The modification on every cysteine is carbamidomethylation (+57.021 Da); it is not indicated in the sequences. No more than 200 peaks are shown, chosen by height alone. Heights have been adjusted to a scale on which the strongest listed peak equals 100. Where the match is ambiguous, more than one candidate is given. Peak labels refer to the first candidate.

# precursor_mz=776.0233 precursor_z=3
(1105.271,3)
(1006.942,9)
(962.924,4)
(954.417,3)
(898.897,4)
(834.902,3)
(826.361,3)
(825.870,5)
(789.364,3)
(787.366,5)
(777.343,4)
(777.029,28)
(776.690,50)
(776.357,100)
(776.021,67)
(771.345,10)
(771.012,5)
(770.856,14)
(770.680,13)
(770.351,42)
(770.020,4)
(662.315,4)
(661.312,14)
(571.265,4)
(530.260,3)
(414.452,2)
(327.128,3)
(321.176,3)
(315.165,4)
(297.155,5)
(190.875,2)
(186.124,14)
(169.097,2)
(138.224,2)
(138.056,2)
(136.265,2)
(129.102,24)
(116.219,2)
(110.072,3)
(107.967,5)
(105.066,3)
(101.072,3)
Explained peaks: 321.176 is y3 +SSK | 661.312 is y6 +PNE | 789.364 is y7 +Q | 571.265 is y10++ +SHQ | 770.351 is y14++ | 898.897 is y16++ +EQ | 962.924 is y17++ +Q | 186.124 is b2 +GK | 315.165 is b3 +E | 530.260 is b5 +SQ | 787.366 is b7 +EQ | 129.102 is y1-H2O | 825.870 is y15-NH3++ | 954.417 is y17-NH3++ | 169.097 is b2-NH3 | 297.155 is b3-H2O | 770.020 is precursor-H2O+++ | 776.021 is precursor+++ | 101.072 is Imm-Q | 110.072 is Imm-H | 662.315 is y6 isotope | 770.856 is y14++ isotope | 776.357 is precursor+++ isotope | 776.690 is precursor+++ 2nd isotope | 777.029 is precursor+++ 3rd isotope
Putative peptide: GKESQEQPVSDSHQQPNESSK
Reliability: 90%
Modified residues: none | Theoretical neutral mass: 2325.0469 Da | Mass error: +0.5 ppm | Explained intensity: 84% | Backbone bonds with an ion: 9 of 20 | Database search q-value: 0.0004 | Protein match: SPARC-like protein 1 (Sparcl1, P70663) | Residues: 152-172 | Order not fixed by the main ion series: G1-K2, E6-Q7, P8-D11, S12-Q14, P16-E18, S19-K21

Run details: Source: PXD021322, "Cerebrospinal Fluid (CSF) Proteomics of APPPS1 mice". The sample originates from Mus musculus. The study explores proteome changes in the cerebrospinal fluid of APPPS1 transgenic mice, a model of β-amyloidosis, across age and disease. The aim is to relate cerebrospinal fluid protein changes to disease-state microglia signatures. Conditions of this sample: material: cerebrospinal fluid; time: adult. Protein digestion was performed with trypsin. MS instrument: Q Exactive | fragmentation: HCD.